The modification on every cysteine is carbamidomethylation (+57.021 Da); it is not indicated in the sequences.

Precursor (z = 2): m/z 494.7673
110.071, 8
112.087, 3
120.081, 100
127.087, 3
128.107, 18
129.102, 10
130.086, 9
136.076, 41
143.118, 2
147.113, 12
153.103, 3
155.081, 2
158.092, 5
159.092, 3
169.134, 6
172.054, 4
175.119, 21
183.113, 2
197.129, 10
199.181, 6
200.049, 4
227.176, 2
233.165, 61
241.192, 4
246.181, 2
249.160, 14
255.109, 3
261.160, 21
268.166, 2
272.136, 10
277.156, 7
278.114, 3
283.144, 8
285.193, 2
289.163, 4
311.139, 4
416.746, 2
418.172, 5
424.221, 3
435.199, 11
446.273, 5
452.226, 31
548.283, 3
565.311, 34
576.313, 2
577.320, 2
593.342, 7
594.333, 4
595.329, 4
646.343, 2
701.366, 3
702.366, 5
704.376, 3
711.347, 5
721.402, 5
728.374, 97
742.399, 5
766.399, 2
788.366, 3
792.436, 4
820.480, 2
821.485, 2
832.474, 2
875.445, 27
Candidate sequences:
  LFYIYNR: 0.99
Mods: none; Theoretical neutral mass: 987.5178 Da; Share of listed intensity explained: 73%; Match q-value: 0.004; Measured neutral mass: 987.520 Da
Fragment ions:
  120.08 immonium F
  728.37 y5
  233.17 a2
  136.08 immonium Y
  565.31 y4
  452.23 y3
  875.45 y6
  261.16 b2
  175.12 y1
  249.16 internal YI-CO
  435.20 y3-NH3
  272.14 y2-NH3
  283.14 internal FY-CO
  277.16 internal YI
  711.35 y5-NH3
  158.09 y1-NH3
  289.16 y2
  311.14 internal FY
  112.09 immonium R-NH3
  278.11 internal YN
  548.28 y4-NH3
  424.22 b3

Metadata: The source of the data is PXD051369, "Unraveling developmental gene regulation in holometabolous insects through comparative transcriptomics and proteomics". The sample comes from Bombyx mori. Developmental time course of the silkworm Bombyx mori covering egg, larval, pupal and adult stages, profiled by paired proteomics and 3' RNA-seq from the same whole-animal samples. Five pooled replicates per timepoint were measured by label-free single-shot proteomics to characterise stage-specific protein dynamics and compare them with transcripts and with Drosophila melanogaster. Conditions of this sample: material: whole animal; time: egg, freshly laid (white); stage: egg. Digested with trypsin. Mass spectrometer Orbitrap Exploris 480, fragmentation HCD.